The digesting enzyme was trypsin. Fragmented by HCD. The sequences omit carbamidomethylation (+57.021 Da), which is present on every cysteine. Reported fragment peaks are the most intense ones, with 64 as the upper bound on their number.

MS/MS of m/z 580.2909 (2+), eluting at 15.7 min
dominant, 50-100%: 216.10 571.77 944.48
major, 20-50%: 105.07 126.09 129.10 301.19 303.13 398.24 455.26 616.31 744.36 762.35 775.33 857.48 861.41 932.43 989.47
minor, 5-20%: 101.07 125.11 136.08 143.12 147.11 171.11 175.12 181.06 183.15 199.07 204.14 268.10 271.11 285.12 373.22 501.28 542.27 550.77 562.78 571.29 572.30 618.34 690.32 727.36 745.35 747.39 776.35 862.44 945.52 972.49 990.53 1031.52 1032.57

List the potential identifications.
[Acetyl]-KQNEYGPPGK
Estimated probability: 98%

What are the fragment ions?
* 147.11 = y1
* 204.14 = y2
* 301.19 = y3
* 398.24 = y4
* 455.26 = y5
* 861.41 = y8
* 989.47 = y9
* 171.11 = b1
* 762.35 = b6
* 129.10 = y1-H2O
* 143.12 = a1
* 571.29 = precursor-H2O^2+
* 571.77 = precursor-NH3^2+
* 101.07 = imm Q
* 136.08 = imm Y
Another precursor seems to contribute: SQSLQDQPTR (2+, m/z 580.29): y1 175.12, b2 216.10, b3 303.13, y3 373.22, y4 501.28, y5 616.31, y6 744.36, y8 944.48